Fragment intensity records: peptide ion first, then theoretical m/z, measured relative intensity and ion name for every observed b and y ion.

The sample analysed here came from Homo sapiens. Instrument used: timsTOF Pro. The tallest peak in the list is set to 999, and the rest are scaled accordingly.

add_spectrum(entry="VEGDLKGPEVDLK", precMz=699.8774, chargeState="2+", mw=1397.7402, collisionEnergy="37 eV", productMz=np.array([757.4091, 286.1397, 700.3876, 401.1667, 375.2238, 514.2507, 885.5040, 603.3348, 229.1183, 642.3457, 260.1969, 1170.6365, 796.4199, 474.2922, 925.4625, 1299.6791, 699.3672, 1024.5310, 1113.6150, 998.5881, 1139.5579, 1252.6420]), relInt=np.array([999, 407, 381, 292, 269, 269, 266, 189, 183, 180, 177, 166, 152, 146, 146, 146, 140, 132, 72, 69, 31, 31]), label=["y(7)", "b(3)", "y(6)", "b(4)", "y(3)", "b(5)", "y(8)", "y(5)", "b(2)", "b(6)", "y(2)", "y(11)", "b(8)", "y(4)", "b(9)", "y(12)", "b(7)", "b(10)", "y(10)", "y(9)", "b(11)", "b(12)"])

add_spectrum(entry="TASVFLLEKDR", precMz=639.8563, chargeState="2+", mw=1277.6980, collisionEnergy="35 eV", productMz=np.array([773.4516, 660.3675, 920.5200, 547.2834, 359.1925, 260.1241, 506.2609, 418.2408, 861.4716, 1019.5884, 1106.6205, 619.3450, 732.4291, 989.5666, 1104.5935]), relInt=np.array([999, 909, 548, 393, 322, 293, 284, 206, 174, 168, 129, 77, 71, 42, 35]), label=["y(6)", "y(5)", "y(7)", "y(4)", "b(4)", "b(3)", "b(5)", "y(3)", "b(8)", "y(8)", "y(9)", "b(6)", "b(7)", "b(9)", "b(10)"])

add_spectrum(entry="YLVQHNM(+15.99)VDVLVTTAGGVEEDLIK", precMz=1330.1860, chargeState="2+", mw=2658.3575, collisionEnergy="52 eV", productMz=np.array([746.3931, 1131.5892, 902.4189, 1215.5826, 1331.7053]), relInt=np.array([999, 833, 481, 481, 204]), label=["y(6)", "y(11)", "b(7)", "b(10)", "y(13)"])

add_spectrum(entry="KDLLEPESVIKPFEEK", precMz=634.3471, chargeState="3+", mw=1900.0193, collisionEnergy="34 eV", productMz=np.array([599.3399, 649.3192, 651.8506, 886.9695, 890.4982, 276.1554, 777.4141, 389.2107, 325.1632, 445.7527, 813.4429, 603.3243, 825.4352, 244.1292, 538.8030, 912.4673, 552.2664, 405.1980, 357.2133, 696.3926, 470.2973, 716.3719, 456.7373, 495.2870, 1205.6412, 989.5666, 1124.6198, 1302.6940, 877.9642, 1011.5357, 1076.5986]), relInt=np.array([999, 904, 579, 386, 360, 356, 356, 344, 291, 288, 280, 269, 269, 265, 246, 235, 231, 223, 220, 220, 216, 212, 189, 178, 163, 117, 98, 98, 95, 87, 42]), label=["b(5)", "y(5)", "y(11)(2+)", "y(15)(2+)", "y(7)", "y(2)", "y(6)", "y(6)(2+)", "y(5)(2+)", "y(7)(2+)", "b(14)(2+)", "y(10)(2+)", "b(7)", "b(2)", "y(9)(2+)", "b(8)", "y(4)", "y(3)", "b(3)", "b(6)", "b(4)", "y(12)(2+)", "b(8)(2+)", "y(8)(2+)", "y(10)", "y(8)", "b(10)", "y(11)", "b(15)(2+)", "b(9)", "y(9)"])